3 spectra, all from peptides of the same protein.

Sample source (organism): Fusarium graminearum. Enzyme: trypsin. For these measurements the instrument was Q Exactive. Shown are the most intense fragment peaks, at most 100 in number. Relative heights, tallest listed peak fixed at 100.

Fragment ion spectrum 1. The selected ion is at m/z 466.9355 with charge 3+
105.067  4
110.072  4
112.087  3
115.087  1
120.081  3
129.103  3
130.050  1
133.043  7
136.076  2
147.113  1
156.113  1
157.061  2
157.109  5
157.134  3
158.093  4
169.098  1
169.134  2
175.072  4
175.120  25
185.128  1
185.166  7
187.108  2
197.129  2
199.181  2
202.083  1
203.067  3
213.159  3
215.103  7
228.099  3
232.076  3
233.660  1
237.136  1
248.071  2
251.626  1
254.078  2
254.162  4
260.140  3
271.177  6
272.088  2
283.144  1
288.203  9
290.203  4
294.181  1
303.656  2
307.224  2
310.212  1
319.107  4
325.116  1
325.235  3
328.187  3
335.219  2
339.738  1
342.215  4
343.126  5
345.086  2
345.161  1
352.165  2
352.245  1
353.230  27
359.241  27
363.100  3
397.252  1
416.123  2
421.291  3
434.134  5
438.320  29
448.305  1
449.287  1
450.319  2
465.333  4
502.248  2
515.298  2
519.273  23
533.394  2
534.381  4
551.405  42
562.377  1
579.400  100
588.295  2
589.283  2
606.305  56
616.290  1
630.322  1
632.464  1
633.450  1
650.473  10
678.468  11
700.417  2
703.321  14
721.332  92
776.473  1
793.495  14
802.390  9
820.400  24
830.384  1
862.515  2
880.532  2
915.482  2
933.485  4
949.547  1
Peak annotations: {"175.12": "y1 +R", "288.20": "y2 +I", "359.24": "y3 +A", "519.27": "y4 +C(+57.02)", "260.14": "y4(2+)", "606.31": "y5 +S", "303.66": "y5(2+)", "721.33": "y6 +D", "820.40": "y7 +V", "933.49": "y8 +L", "254.16": "b2 +RP", "353.23": "b3 +V", "233.66": "b4(2+) +I", "579.40": "b5 +L", "290.20": "b5(2+)", "678.47": "b6 +V", "339.74": "b6(2+)", "793.50": "b7 +D", "397.25": "b7(2+)", "880.53": "b8 +S", "157.11": "y1-H2O", "158.09": "y1-NH3", "271.18": "y2-NH3", "342.22": "y3-NH3", "502.25": "y4-NH3", "251.63": "y4-NH3(2+)", "588.30": "y5-H2O", "589.28": "y5-NH3", "703.32": "y6-H2O", "352.17": "y6-H2O(2+)", "802.39": "y7-H2O", "915.48": "y8-H2O", "237.14": "b2-NH3", "335.22": "b3-H2O", "448.31": "b4-H2O", "449.29": "b4-NH3", "562.38": "b5-NH3", "776.47": "b7-NH3", "862.52": "b8-H2O", "325.24": "a3", "551.41": "a5", "650.47": "a6", "157.13": "internal-AI-CO", "169.13": "internal-PV-CO", "175.07": "internal-DS-CO", "185.13": "internal-AI", "185.17": "internal-VI-CO", "187.11": "internal-VD-CO", "197.13": "internal-PV", "203.07": "internal-DS", "213.16": "internal-VI", "215.10": "internal-VD", "232.08": "internal-C(+57.02)A", "248.07": "internal-SC(+57.02)", "310.21": "internal-PVI", "319.11": "internal-SC(+57.02)A", "328.19": "internal-LVD", "345.09": "internal-DSC(+57.02)-H2O", "345.16": "internal-C(+57.02)AI", "363.10": "internal-DSC(+57.02)", "434.13": "internal-DSC(+57.02)A", "112.09": "Imm-R-NH3", "133.04": "Imm-C(cam)"}
Proposed peptides:
  RPVILVDSC(+57.02)AIR: 99%

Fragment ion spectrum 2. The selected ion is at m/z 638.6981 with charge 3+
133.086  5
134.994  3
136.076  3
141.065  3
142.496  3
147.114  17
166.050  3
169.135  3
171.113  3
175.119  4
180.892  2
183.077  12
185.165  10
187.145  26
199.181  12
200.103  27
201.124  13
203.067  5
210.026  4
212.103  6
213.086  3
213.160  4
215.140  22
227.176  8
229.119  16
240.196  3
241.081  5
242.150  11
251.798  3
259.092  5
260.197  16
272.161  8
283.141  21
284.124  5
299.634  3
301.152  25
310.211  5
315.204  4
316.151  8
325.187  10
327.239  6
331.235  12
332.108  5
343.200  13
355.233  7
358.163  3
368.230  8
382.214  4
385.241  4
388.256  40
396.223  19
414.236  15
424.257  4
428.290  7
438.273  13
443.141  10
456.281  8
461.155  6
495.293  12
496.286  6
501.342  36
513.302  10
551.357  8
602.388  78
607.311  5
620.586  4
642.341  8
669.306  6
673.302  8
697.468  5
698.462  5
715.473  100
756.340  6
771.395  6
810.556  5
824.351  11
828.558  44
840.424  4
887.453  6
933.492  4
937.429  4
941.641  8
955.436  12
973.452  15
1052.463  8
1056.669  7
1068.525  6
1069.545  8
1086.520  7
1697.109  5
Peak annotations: {"147.11": "y1 +K", "260.20": "y2 +L", "331.24": "y3 +A", "388.26": "y4 +G", "501.34": "y5 +I", "602.39": "y6 +T", "715.47": "y7 +L", "828.56": "y8 +L", "941.64": "y9 +L", "1056.67": "y10 +D", "200.10": "b2 +AQ", "301.15": "b3 +T", "414.24": "b4 +I", "513.30": "b5 +V", "642.34": "b6 +E", "771.40": "b7 +E", "973.45": "b9 +SD", "697.47": "y7-H2O", "183.08": "b2-NH3", "283.14": "b3-H2O", "284.12": "b3-NH3", "396.22": "b4-H2O", "495.29": "b5-H2O", "955.44": "b9-H2O", "1068.53": "b10-H2O", "171.11": "internal-IG", "185.17": "internal-IV-CO", "187.15": "internal-TI-CO", "199.18": "internal-LL-CO", "201.12": "internal-VE-CO", "203.07": "internal-SD", "213.16": "internal-IV", "215.14": "internal-TI", "227.18": "internal-LL", "229.12": "internal-VE", "241.08": "internal-EE-H2O", "242.15": "internal-IGA", "259.09": "internal-EE", "272.16": "internal-TIG", "316.15": "internal-SDL", "325.19": "internal-QTI-H2O", "332.11": "internal-ESD", "343.20": "internal-QTI", "355.23": "internal-IGAL", "358.16": "internal-VEE", "461.16": "internal-EESD"}
Proposed peptides:
  AQTIVEESDLLLTIGALK: 99%

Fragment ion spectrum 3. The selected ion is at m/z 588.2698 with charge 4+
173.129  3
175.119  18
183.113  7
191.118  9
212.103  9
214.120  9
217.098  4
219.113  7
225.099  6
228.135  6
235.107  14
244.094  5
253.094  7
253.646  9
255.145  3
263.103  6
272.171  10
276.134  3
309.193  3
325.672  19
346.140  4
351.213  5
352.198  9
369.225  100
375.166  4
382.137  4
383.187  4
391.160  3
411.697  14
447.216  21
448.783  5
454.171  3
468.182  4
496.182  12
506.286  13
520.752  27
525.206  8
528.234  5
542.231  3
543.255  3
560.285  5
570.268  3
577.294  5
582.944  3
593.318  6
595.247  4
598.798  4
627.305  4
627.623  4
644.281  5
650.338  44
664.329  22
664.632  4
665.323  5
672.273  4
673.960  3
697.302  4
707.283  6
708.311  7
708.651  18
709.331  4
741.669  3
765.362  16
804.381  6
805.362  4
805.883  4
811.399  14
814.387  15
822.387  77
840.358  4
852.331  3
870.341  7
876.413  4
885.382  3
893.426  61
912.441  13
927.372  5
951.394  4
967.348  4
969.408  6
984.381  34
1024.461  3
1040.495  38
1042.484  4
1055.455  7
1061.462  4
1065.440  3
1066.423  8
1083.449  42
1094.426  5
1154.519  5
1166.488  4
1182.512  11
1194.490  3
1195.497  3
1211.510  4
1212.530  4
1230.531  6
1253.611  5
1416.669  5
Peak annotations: {"175.12": "y1 +R", "272.17": "y2 +P", "369.23": "y3 +P", "506.29": "y4 +H", "253.65": "y4(2+)", "593.32": "y5 +S", "650.34": "y6 +G", "325.67": "y6(2+)", "765.36": "y7 +D", "383.19": "y7(2+)", "822.39": "y8 +G", "411.70": "y8(2+)", "893.43": "y9 +A", "447.22": "y9(2+)", "1040.50": "y10 +F", "520.75": "y10(2+)", "598.80": "y12(2+) +GV", "1253.61": "y13 +G", "627.31": "y13(2+)", "1416.67": "y14 +Y", "814.39": "y16(2+) +PN", "543.26": "y16(3+)", "708.31": "y20(3+)", "228.14": "b3 +GAV", "1211.51": "b12", "255.15": "y2-NH3", "351.21": "y3-H2O", "352.20": "y3-NH3", "804.38": "y8-H2O", "805.36": "y8-NH3", "1194.49": "b12-NH3", "191.12": "internal-FA-CO", "212.10": "internal-PN", "214.12": "internal-VN", "219.11": "internal-FA", "225.10": "internal-SH", "244.09": "internal-NE", "253.09": "internal-DH", "276.13": "internal-FAG", "375.17": "internal-PNY", "382.14": "internal-EDH", "391.16": "internal-FAGD", "496.18": "internal-NEDH", "1195.50": "b12-NH3 13C"}
Proposed peptides:
  GAVNEDHPNYGGVFAGDGSHPPR: 99%

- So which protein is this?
  Pyruvate decarboxylase (FUG_LOCUS350162, A0A2H3FU73, Gibberella zeae).

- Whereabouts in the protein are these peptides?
  RPVILVDSCAIR (218-229), GAVNEDHPNYGGVFAGDGSHPPR (255-277), AQTIVEESDLLLTIGALK (278-295).

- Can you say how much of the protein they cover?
  Covered residues: 53/570 (9%).